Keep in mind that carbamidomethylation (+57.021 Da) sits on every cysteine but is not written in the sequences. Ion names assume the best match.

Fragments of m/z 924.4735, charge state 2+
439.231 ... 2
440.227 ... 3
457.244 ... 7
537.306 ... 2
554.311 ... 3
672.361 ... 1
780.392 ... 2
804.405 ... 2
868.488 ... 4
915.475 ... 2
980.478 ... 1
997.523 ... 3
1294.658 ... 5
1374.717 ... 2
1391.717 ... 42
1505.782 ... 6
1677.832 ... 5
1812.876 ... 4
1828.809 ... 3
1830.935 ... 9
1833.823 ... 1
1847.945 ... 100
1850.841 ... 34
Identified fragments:
439.23	b5-H2O
457.24	b5
672.36	y6
780.39	b8
868.49	y8
915.48	precursor-H2O 2+
980.48	b10
997.52	y9
1294.66	y12
1391.72	y13
1505.78	y14
1677.83	y16
1847.95	precursor
Likeliest peptide: VAATNPPEAEPVAVEEPK, 90%
Chemical formula: C81H130N20O29
Share of listed intensity explained: 74%
Backbone bonds with an ion: 8 of 17
Observed mass: 1846.932 Da
Specificity: one end was not made by the enzyme
Order not fixed by the main ion series: V1-A2, A3-T4, P7-E8, P11-V12, A13-K18

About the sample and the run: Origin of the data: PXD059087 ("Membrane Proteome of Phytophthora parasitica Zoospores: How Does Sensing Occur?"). Sampled organism(s): Phytophthora nicotianae. Sample conditions: material: zoospore flagella membrane fraction; time: zoospore stage; medium: V8 liquid medium, then 2% water agar for 7 days, zoospores released in water; extract: membrane-enriched (Mem-PER), SDS-PAGE gel band in-gel tryptic digest. Proteolysis was carried out with trypsin. The data come from timsTOF Pro.